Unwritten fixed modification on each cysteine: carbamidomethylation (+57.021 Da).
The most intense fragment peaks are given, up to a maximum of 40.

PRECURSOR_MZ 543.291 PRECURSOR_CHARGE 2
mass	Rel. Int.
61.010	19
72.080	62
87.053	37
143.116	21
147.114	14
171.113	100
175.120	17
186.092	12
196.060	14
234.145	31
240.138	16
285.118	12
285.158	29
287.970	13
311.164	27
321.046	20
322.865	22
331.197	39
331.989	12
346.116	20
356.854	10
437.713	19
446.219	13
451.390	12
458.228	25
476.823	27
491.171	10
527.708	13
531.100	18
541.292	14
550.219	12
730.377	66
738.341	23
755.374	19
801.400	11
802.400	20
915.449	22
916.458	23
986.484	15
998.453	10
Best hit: VANAGNLDPSK [very likely]
Modified residues: none
Share of listed intensity explained: 57%
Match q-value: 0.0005
Neutral mass: 1084.567 Da
Marked peaks: 171.113 [b2+], 730.377 [y7+], 72.080 [immonium V], 331.197 [y3+], 234.145 [y2+], 285.158 [b3+], 458.228 [y9++], 916.458 [y9+ 13C], 738.341 [b8-NH3+], 915.449 [y9+], 143.116 [a2+], 755.374 [b8+], 986.484 [y10+], 541.292 [y5-H2O+], 147.114 [y1+], 446.219 [y4+], 801.400 [y8+]

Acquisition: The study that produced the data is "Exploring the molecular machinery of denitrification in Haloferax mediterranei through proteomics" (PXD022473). Sample: Haloferax mediterranei ATCC 33500. The sample: strain: R-4 (ATCC 33500); material: membrane fraction (detergent micelles); genotype: wild type; treatment: anaerobic with 50 mM nitrate (denitrifying); time: 6 days anaerobic incubation; medium: 20% salt water with 0.5% yeast extract; extract: Triton X-100 solubilised membrane proteins; method: reversed-phase peptide LC, positive ESI QTOF, Auto MS/MS. Protease for the digest: trypsin. The fragments were produced by CID.